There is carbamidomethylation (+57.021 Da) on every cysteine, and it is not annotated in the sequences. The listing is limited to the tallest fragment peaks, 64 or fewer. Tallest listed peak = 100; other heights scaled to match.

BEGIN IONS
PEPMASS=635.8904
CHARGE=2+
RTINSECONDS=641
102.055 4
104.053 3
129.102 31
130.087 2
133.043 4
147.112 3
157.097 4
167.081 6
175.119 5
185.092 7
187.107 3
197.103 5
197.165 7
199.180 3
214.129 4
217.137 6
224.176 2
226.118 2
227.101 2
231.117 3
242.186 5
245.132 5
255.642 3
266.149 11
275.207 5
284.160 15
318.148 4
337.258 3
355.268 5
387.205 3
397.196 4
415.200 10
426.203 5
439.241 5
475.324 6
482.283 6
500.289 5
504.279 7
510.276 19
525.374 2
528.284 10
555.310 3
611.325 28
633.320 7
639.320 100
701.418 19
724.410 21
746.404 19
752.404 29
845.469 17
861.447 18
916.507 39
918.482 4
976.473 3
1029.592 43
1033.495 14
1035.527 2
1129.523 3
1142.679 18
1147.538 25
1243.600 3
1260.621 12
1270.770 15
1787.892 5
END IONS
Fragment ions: 175.119 is y1 +R, 504.279 is y4 +SIE, 633.320 is y5 +E, 746.404 is y6 +L, 845.469 is y7 +V, 916.507 is y8 +A, 1029.592 is y9 +I, 1142.679 is y10 +L, 242.186 is b2 +KL, 355.268 is b3 +I, 525.374 is b5 +AV, 224.176 is b2-H2O, 337.258 is b3-H2O, 1270.770 is precursor, 102.055 is E immonium
Sequences that fit:
  KLIAVLESIER - 0.99
Calculated monoisotopic mass: 1269.7656 Da; Backbone bonds with an ion: 8 of 10; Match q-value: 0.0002; Neutral mass: 1269.766 Da
Likely co-fragmented peptide: GRPGAAELPSVMLLNGDCPESLKK, 4+, precursor 635.58. Ions: 147.112 is y1, 214.129 is b2, 275.207 is y2, 439.241 is b5, 475.324 is y4, 510.276 is b6, 639.320 is b7, 701.418 is y6, 752.404 is b8, 861.447 is y7, 976.473 is y8, 1033.495 is y9, 1147.538 is y10, 1260.621 is y11, 1787.892 is y16

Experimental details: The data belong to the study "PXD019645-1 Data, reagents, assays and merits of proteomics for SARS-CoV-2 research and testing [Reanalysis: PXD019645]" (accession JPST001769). Enzymatic digestion was performed using trypsin. Instrument for these spectra: Orbitrap Fusion Lumos.